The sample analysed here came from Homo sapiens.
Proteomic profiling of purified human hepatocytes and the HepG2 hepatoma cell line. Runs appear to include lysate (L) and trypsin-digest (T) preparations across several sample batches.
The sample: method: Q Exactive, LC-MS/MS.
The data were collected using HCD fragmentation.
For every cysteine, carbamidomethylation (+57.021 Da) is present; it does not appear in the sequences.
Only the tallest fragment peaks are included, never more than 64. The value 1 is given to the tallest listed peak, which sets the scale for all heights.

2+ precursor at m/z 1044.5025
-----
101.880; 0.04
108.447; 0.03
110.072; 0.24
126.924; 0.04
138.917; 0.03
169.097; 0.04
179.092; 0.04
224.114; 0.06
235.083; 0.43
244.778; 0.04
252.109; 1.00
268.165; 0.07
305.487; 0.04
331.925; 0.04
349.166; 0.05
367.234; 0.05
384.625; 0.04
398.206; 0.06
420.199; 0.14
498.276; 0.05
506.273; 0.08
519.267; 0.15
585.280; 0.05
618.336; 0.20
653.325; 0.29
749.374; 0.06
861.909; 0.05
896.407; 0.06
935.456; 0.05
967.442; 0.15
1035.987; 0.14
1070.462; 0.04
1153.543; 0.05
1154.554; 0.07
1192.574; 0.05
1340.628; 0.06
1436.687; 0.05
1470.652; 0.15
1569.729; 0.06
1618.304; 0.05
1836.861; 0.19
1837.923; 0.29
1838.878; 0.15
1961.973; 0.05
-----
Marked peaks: 398.206 -> y3 +HLE | 653.325 -> y6 +PAS | 896.407 -> y8 +NE | 967.442 -> y9 +A | 1153.543 -> y11 +SV | 1470.652 -> y13 +MW | 1569.729 -> y14 +V | 1836.861 -> y17 +PAV | 252.109 -> b2 +NH | 349.166 -> b3 +P | 420.199 -> b4 +A | 519.267 -> b5 +V | 618.336 -> b6 +V | 749.374 -> b7 +M | 935.456 -> b8 +W | 1192.574 -> b11 +SVA | 861.909 -> y16-NH3^2 | 235.083 -> b2-NH3 | 224.114 -> a2 | 1035.987 -> precursor-NH3^2 | 169.097 -> internal-PA | 268.165 -> internal-PAV | 367.234 -> internal-PAVV | 498.276 -> internal-PAVVM | 506.273 -> internal-PASHL | 110.072 -> immonium H
Candidate sequences:
1) NHPAVVMWSVANEPASHLE [high, 99%]
Mods: none
Chemical formula: C92H138N26O28S
Precursor error: +0.5 ppm
Intensity explained: 77%
Species: Homo sapiens